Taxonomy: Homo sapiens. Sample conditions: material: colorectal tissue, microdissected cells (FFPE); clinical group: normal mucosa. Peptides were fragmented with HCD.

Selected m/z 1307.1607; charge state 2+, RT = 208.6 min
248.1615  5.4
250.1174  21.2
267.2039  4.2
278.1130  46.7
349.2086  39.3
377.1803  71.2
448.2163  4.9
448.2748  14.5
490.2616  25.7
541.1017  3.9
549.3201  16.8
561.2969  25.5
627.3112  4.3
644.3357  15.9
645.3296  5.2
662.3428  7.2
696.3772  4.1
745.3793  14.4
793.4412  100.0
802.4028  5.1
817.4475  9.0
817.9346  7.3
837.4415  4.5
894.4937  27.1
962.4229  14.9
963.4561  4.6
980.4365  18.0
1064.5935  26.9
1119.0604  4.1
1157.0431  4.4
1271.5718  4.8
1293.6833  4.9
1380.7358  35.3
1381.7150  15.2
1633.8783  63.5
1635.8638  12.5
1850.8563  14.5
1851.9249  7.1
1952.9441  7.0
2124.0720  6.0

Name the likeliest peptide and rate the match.
NYVLATTGC[+57.0215]PGVSTQGLTPFTVTTK
Confidence: high
Could also be: none found

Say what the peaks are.
248.1615 is y2; 250.1174 is a2; 278.1130 is b2; 349.2086 is y3; 377.1803 is b3; 448.2748 is y4; 490.2616 is b4; 549.3201 is y5; 561.2969 is b5; 644.3357 is b6-H2O; 645.3296 is b6-NH3; 662.3428 is b6; 745.3793 is b7-H2O; 793.4412 is y7; 802.4028 is b8-H2O; 817.4475 is y16(2+); 894.4937 is y8; 962.4229 is b9-H2O; 980.4365 is b9; 1064.5935 is y10; 1119.0604 is y22(2+); 1293.6833 is y12; 1380.7358 is y13; 1633.8783 is y16; 2124.0720 is y21

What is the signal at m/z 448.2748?
The peak at m/z 448.2748 is y4: the last 4 residues (VTTK), charge 1+.

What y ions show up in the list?
y2, y3, y4, y5, y7, y8, y10, y12, y13, y16, y21 and y22.